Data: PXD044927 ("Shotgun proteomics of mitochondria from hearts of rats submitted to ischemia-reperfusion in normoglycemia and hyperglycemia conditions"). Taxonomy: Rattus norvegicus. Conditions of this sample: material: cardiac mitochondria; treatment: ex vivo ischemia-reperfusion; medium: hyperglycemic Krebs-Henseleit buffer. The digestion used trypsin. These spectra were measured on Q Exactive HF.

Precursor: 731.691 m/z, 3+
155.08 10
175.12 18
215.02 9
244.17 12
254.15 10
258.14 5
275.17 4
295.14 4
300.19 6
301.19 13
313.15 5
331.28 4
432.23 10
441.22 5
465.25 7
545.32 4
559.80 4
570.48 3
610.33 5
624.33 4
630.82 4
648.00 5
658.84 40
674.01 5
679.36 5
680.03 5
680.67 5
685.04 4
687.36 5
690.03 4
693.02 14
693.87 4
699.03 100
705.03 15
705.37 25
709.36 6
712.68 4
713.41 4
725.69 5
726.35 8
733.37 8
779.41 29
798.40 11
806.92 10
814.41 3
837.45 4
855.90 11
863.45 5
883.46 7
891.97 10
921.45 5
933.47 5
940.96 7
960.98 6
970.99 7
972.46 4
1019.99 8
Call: GPGTGLPERPRES[Phospho]PQLHER (very high, 99%)
Elemental formula: C89H146N31O32P
Matched intensity: 56%
Bond coverage: 10 of 18
Protein match: Junctophilin-2 (Jph2, Q2PS20)
Protein positions: 450-468
Protein's organism: Rattus norvegicus
Order not shown by the fragments: G3-T4, G5-L6, P7-E8, R9-R11, P14-L16, H17-E18
Peaks accounted for: 699.03 -> precursor-H3PO4³⁺ | 658.84 -> b13-H3PO4²⁺ | 779.41 -> y6 | 175.12 -> y1 | 855.90 -> y13²⁺ | 891.97 -> y15-H3PO4²⁺ | 155.08 -> b2 | 806.92 -> y13-H3PO4²⁺ | 1019.99 -> y17²⁺ | 940.96 -> y15²⁺ | 970.99 -> y17-H3PO4²⁺ | 465.25 -> b6-H2O | 709.36 -> b8 | 960.98 -> b18-H3PO4²⁺ | 863.45 -> y14-H3PO4²⁺ | 725.69 -> precursor-H2O³⁺ | 441.22 -> y3 | 313.15 -> b4 | 712.68 -> y18³⁺ | 295.14 -> b4-H2O | 624.33 -> b12²⁺ | 693.87 -> y11-H3PO4²⁺ | 559.80 -> b11²⁺